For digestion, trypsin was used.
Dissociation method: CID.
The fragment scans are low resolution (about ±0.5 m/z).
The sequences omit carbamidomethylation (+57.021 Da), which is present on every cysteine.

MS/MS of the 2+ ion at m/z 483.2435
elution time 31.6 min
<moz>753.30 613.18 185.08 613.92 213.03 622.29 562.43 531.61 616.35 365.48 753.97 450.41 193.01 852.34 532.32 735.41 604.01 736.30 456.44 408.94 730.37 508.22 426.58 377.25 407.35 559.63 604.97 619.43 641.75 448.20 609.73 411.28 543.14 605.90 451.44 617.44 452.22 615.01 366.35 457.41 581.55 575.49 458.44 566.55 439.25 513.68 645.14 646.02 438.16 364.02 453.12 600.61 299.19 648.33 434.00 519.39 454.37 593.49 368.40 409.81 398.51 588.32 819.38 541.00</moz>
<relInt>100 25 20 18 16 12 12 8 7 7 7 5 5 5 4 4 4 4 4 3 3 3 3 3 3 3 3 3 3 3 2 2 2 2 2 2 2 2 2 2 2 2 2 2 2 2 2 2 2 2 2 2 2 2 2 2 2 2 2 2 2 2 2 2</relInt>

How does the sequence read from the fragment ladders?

The neutral mass is 964.472 Da for the 2+ precursor at m/z 483.2435.

y ladder (C-terminus first), start = water + proton (19.018):
y? 508.22: +489.20 = a gap of unknown composition
y? 622.29: +114.07 = N
y? 753.30: +131.01 = M
y? 852.34: +99.04 = V
MH+ minus the last y ion: 113.14 = L/I

b ions, from the N-terminus, starting at a proton (1.007):
b2 213.03: +212.02 = a gap (could be D + P, or L/I + V, in either order)
b? 819.38: +606.35 = a gap of unknown composition
From the end of the b ladder to the whole peptide (MH+, less water): 128.09 = K/Q

Joining the ladders at b 819.38 and y 508.22: 361.11 = a gap of unknown composition

What the steps support is LVMN(361.11 Da)(K/Q); they leave the rest open. Leu and Ile weigh the same, so both are written L.

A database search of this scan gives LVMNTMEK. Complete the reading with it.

TME accounts for the 361.11 gap (calc. 361.131).
Whole peptide: calculated 964.472 Da, measured 964.472.

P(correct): 99%
Marked peaks: 508.22 = y4 | 622.29 = y5 | 753.30 = y6 | 852.34 = y7 | 213.03 = b2 | 819.38 = b7 | 185.08 = a2